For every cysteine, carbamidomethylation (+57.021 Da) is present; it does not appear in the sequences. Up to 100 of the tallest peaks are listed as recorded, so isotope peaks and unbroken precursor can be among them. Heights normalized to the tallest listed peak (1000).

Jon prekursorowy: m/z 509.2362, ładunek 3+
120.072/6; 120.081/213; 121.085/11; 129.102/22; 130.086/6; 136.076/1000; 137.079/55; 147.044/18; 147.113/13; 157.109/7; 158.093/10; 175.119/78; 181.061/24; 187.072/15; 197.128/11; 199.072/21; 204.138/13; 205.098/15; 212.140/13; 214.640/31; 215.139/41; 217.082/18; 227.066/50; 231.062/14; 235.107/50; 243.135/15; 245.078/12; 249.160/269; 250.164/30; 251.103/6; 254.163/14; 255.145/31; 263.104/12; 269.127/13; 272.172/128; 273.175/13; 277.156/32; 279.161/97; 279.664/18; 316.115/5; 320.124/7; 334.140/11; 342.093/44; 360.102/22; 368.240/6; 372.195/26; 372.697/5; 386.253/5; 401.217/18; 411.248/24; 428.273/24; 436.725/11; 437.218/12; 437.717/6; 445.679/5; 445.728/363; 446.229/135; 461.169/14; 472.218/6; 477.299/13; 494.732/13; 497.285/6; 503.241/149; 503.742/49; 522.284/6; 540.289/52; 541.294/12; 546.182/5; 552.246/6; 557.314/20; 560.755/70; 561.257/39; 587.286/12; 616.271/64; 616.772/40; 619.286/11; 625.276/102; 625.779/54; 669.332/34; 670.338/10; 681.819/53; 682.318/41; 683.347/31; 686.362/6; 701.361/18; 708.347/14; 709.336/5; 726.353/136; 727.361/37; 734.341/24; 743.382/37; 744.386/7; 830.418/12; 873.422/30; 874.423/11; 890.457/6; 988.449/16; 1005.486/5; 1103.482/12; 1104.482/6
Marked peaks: 120.081 is immonium F, 121.085 is immonium F+i, 136.076 is immonium Y, 137.079 is immonium Y+i, 157.109 is y1-H2O, 158.093 is y1-NH3, 175.119 is y1, 187.072 is internal GE, 205.098 is internal FG, 214.640 is y3^2, 215.139 is internal LE-CO, 217.082 is internal ED-CO, 227.066 is internal ED-H2O, 231.062 is internal DD, 235.107 is internal DF-CO, 243.135 is internal LE, 245.078 is internal ED, 249.160 is a2, 250.164 is a2+i, 254.163 is y2-H2O, 255.145 is y2-NH3, 263.104 is internal DF, 272.172 is y2, 273.175 is y2+i, 277.156 is b2, 279.161 is y4^2, 279.664 is y4^2+i, 316.115 is internal GEE, 320.124 is internal DFG, 334.140 is internal FGE, 342.093 is internal EDD-H2O, 360.102 is internal EDD, 372.195 is y6^2, 372.697 is y6^2+i, 411.248 is y3-NH3, 428.273 is y3, 436.725 is y7-H2O^2, 437.218 is y7-NH3^2, 437.717 is y7-NH3^2+i, 445.728 is y7^2, 446.229 is y7^2+i, 472.218 is internal GEER, 494.732 is y8-NH3^2, 503.241 is y8^2, 503.742 is y8^2+i, 540.289 is y4-NH3, 541.294 is y4-NH3+i, 552.246 is y9-NH3^2, 557.314 is y4, 560.755 is y9^2, 561.257 is y9^2+i, 616.271 is y10-H2O^2, 616.772 is y10-H2O^2+i, 625.276 is y10^2, 625.779 is y10^2+i, 669.332 is y5-NH3, 670.338 is y5-NH3+i, 681.819 is y11^2, 682.318 is y11^2+i, 686.362 is y5, 726.353 is y6-NH3, 727.361 is y6-NH3+i, 743.382 is y6, 744.386 is y6+i, 873.422 is y7-NH3, 874.423 is y7-NH3+i, 890.457 is y7, 988.449 is y8-NH3, 1103.482 is y9-NH3, 1104.482 is y9-NH3+i
Proposed sequence: YLEDDFGEERPR 0.99
Modifications: none
Monoisotopic mass: 1524.6845 Da
Intensity explained: 92%
Backbone bonds with an ion: 11 of 11
Protein match: ornithine decarboxylase (TDE_1109, Q73NP3)
Location: 247-258
Species: Treponema denticola
Neutral mass: 1524.687 Da
Residues whose order the peaks leave open: none

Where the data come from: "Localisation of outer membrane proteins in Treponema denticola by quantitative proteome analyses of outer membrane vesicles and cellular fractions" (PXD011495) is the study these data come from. Taxon: Treponema denticola ATCC 35405. Experimental condition: strain: ATCC 35405. For digestion, trypsin was used. Note that the data were acquired on Q Exactive with HCD fragmentation.